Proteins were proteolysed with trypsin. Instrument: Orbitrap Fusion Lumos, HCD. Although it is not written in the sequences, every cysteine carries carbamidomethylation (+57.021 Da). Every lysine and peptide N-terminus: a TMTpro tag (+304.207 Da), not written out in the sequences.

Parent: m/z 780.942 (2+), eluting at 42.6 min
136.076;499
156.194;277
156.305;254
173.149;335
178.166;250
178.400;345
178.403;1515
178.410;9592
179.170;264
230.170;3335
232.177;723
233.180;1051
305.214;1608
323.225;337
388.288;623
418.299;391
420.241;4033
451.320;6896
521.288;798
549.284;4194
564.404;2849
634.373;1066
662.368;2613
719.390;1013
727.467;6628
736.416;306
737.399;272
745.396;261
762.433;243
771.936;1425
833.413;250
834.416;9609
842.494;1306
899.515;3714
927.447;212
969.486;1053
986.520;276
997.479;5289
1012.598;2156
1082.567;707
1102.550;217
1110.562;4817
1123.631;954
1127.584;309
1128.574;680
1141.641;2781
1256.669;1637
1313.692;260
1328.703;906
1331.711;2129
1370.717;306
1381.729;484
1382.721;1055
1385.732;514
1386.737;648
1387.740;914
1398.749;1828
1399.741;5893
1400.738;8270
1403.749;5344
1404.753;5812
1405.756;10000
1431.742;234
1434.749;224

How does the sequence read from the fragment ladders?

With a charge of 2+, the precursor at m/z 780.942 amounts to 1559.869 Da as a neutral molecule.

y ladder, read from the C-terminal end, beginning with water plus a proton (19.018):
y1 451.320: +432.302 = K(+304.21)
y2 564.404: +113.084 = L/I
y3 727.467: +163.063 = Y
y4 842.494: +115.027 = D
y5 899.515: +57.021 = G
y6 1012.598: +113.083 = L/I
y7 1141.641: +129.043 = E
Difference between MH+ and the last y ion: 419.24 = D with the terminal +304.21

b ladder, read from the N-terminal end, beginning with a proton (1.007):
b1 420.241: +419.234 = D with the terminal +304.21
b2 549.284: +129.043 = E
b3 662.368: +113.084 = L/I
b4 719.390: +57.022 = G
b5 834.416: +115.026 = D
b6 997.479: +163.063 = Y
b7 1110.562: +113.083 = L/I
From the last b ion up to MH+ less water: 432.30 = K(+304.21)

Assigned peptide DELGDYLK, theoretical mass 1559.869 Da. The masses do not tell L from I, so that choice is not read from the ladders.

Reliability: secure, 99%
Peaks accounted for: 834.416 -> b5; 451.320 -> y1; 727.467 -> y3; 997.479 -> b6; 1110.562 -> b7; 549.284 -> b2; 420.241 -> b1; 899.515 -> y5; 564.404 -> y2; 1141.641 -> y7; 662.368 -> b3; 1012.598 -> y6; 305.214 -> tag ion; 771.936 -> precursor-H2O++; 842.494 -> y4; 634.373 -> a3; 969.486 -> a6; 719.390 -> b4; 1123.631 -> y7-H2O; 521.288 -> a2; 1082.567 -> a7; 136.076 -> imm(Y)